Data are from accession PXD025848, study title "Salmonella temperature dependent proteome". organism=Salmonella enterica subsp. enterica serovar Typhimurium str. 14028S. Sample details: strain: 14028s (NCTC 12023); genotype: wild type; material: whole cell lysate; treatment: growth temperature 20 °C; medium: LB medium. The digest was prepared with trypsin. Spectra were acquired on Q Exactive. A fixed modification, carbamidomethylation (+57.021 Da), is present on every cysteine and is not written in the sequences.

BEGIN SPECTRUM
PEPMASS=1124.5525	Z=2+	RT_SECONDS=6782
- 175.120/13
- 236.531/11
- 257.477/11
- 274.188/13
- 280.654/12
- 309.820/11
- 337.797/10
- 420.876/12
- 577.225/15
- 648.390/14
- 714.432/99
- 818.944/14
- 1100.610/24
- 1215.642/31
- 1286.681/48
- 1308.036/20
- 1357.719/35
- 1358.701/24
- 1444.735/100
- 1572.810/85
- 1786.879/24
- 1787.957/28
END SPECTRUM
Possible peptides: {"SAATMDVQSAADDTGLPMLVVR": "99%"}
Modifications: none
Elemental formula: C93H158N26O34S2
Precursor error: +1.3 ppm
Neutral mass: 2247.090 Da
Stretches of unproven order: S1-M5, D13-L16, P17-V20
Peak identities:
- y1, 175.120
- y2, 274.188
- b6, 577.225
- y6, 714.432
- y10, 1100.610
- y11, 1215.642
- y12, 1286.681
- y13, 1357.719
- y14, 1444.735
- y15, 1572.810
- y17, 1786.879